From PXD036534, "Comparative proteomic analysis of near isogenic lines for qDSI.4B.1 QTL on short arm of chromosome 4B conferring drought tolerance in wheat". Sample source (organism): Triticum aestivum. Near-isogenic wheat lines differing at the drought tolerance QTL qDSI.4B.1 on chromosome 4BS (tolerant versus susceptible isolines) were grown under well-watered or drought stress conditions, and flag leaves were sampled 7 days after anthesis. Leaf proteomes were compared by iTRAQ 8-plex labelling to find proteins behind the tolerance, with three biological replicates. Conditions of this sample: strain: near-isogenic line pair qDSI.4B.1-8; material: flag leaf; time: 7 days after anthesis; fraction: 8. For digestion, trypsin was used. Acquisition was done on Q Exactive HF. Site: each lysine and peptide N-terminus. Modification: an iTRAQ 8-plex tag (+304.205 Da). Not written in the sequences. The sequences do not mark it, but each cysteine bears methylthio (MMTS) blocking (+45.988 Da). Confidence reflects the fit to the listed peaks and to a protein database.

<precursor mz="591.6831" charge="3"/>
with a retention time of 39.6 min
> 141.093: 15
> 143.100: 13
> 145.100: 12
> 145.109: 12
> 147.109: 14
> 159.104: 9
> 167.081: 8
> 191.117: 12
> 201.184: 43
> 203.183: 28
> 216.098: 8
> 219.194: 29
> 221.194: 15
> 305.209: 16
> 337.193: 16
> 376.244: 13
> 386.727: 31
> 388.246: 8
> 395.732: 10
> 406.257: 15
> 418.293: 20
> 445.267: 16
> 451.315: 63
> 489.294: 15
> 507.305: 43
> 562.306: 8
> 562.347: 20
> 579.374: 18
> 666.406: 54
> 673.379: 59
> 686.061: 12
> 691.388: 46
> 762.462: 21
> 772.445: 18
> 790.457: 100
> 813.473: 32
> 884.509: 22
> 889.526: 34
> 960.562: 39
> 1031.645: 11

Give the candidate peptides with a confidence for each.
TTPSVVAFSQK (0.99)

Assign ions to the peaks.
216.098 SQ internal
305.209 intact tag
406.257 b1
451.315 y1
489.294 b2-H2O
507.305 b2
562.347 y2-NH3
579.374 y2
666.406 y3
673.379 b4-H2O
691.388 b4
762.462 a5
772.445 b5-H2O
790.457 b5
813.473 y4
884.509 y5
889.526 b6
960.562 b7

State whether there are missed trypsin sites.
None were missed.